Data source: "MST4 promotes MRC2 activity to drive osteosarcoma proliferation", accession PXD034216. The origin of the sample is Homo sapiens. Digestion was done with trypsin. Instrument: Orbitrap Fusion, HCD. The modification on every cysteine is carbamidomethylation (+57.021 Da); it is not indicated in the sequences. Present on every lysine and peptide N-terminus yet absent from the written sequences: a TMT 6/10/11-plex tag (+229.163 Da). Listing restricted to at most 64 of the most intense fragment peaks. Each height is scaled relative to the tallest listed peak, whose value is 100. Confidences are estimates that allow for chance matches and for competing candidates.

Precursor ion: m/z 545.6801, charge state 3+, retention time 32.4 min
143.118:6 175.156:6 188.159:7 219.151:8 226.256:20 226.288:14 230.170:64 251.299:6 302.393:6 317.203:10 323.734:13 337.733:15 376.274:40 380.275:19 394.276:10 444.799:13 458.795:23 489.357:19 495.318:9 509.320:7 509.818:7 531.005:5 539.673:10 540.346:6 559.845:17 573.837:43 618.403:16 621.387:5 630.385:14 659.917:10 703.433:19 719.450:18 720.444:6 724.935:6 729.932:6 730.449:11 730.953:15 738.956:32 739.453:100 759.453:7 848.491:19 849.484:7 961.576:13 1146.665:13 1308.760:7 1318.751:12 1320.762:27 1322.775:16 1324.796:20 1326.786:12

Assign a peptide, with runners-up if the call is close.
SKIETEIK (prob. 0.99)

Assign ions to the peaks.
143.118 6 n/a
175.156 6 n/a
188.159 7 n/a
219.151 8 n/a
226.256 20 n/a
226.288 14 n/a
230.170 64 tag ion
251.299 6 n/a
302.393 6 n/a
317.203 10 b_1
323.734 13 n/a
337.733 15 b_2(2+)
376.274 40 y_1
380.275 19 n/a
394.276 10 b_3(2+)
444.799 13 n/a
458.795 23 b_4(2+)
489.357 19 y_2
495.318 9 n/a
509.320 7 b_5(2+)
509.818 7 b_5(2+)+i
531.005 5 n/a
539.673 10 prec-18(3+)
540.346 6 n/a
559.845 17 n/a
573.837 43 b_6(2+)
618.403 16 y_3
621.387 5 b_7-18(2+)
630.385 14 b_7(2+)
659.917 10 y_7(2+)
703.433 19 n/a
719.450 18 y_4
720.444 6 n/a
724.935 6 n/a
729.932 6 n/a
730.449 11 n/a
730.953 15 n/a
738.956 32 n/a
739.453 100 n/a
759.453 7 n/a
848.491 19 y_5
849.484 7 n/a
961.576 13 y_6
1146.665 13 b_6
1308.760 7 n/a
1318.751 12 n/a
1320.762 27 n/a
1322.775 16 n/a
1324.796 20 n/a
1326.786 12 n/a

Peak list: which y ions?
y1, y2, y3, y4, y5, y6 and y7.

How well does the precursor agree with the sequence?
The error is -2.3 ppm, given a calculated m/z of 545.6814.

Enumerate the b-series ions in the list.
b1, b2, b3, b4, b5, b6 and b7.